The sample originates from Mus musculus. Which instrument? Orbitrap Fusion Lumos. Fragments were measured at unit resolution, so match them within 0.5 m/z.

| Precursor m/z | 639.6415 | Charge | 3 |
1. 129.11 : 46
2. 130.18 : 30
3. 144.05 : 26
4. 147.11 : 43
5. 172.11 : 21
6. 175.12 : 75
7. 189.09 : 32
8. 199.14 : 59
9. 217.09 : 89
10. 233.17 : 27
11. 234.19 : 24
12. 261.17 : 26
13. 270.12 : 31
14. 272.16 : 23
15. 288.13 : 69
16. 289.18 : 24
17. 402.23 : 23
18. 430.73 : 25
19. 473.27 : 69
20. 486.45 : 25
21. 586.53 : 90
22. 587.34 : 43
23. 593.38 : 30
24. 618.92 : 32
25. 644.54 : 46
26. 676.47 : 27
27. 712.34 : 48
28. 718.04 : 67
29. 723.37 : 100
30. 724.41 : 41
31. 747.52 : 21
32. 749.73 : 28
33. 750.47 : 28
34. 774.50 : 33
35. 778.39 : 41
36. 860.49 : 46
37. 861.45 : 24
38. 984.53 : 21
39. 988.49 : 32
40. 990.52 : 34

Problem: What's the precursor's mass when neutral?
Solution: 1915.903 Da, calculated as (m/z − 1.00728) × 3.

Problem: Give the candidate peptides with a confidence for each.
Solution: SSMLFDTM[Oxidation]QHHLALNR
Certainty: 0.99

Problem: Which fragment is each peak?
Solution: 289.18: y2 | 402.23: y3 | 473.27: y4 | 586.53: y5 | 723.37: y6 | 860.49: y7 | 430.73: y7^2 | 988.49: y8 | 618.92: y10^2 | 676.47: y11^2 | 272.16: y2-17 | 486.45: y8-17^2 | 288.13: b3-18 | 147.11: a2 | 175.12: y1 or b2 | 587.34: y5 isotope | 724.41: y6 isotope | 861.45: y7 isotope